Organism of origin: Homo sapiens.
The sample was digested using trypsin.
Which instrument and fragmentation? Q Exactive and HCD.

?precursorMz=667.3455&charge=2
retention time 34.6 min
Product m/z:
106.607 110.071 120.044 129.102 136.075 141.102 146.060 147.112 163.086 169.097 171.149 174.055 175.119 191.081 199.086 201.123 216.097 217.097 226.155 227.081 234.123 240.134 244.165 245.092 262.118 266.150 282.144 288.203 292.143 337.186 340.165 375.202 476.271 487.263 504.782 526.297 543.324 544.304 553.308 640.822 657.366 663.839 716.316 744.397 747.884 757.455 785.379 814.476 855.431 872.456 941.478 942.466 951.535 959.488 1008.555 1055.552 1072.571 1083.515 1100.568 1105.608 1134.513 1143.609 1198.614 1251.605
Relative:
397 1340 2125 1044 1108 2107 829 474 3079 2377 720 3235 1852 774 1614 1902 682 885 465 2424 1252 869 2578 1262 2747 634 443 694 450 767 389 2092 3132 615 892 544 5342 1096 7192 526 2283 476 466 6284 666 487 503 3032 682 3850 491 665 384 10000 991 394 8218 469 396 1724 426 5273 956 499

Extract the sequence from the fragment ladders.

With m/z 667.3455 and charge 2+, the precursor has a neutral mass of 1332.676 Da.

y ladder, read from the C-terminal end, beginning with water plus a proton (19.018):
y1 175.119: +156.101 = R
y2 288.203: +113.084 = L/I
y 543.324: +255.121 = a gap (residues unknown)
y 657.366: +114.042 = N
y 744.397: +87.031 = S
y 872.456: +128.059 = Q
y 959.488: +87.032 = S
y 1072.571: +113.083 = L/I
y 1143.609: +71.038 = A
Step from the last y ion to MH+: 190.07 = W(+3.99)

Starting from a proton (1.007), the b series reads from the N-terminus:
b2 262.118: +261.111 = possibly F + N
b3 375.202: +113.084 = L/I

The steps fix W[Trp->Kynurenin]ALSQSN[255.121]LR, where a mass stands for residues that they leave open. Read L as L or I.

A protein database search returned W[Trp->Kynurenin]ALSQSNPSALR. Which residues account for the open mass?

PSA accounts for the 255.121 gap (calc. 255.122).
Total: 1332.679 Da calculated, 1332.676 Da from the precursor.

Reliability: 90%
Fragment annotation: 163.086 a1; 175.119 y1; 201.123 internal LS; 216.097 internal SQ; 234.123 a2; 262.118 b2; 288.203 y2; 375.202 b3; 526.297 y5-NH3; 543.324 y5; 657.366 y6; 744.397 y7; 855.431 y8-NH3; 872.456 y8; 941.478 y9-H2O; 942.466 y9-NH3; 959.488 y9; 1055.552 y10-NH3; 1072.571 y10; 1143.609 y11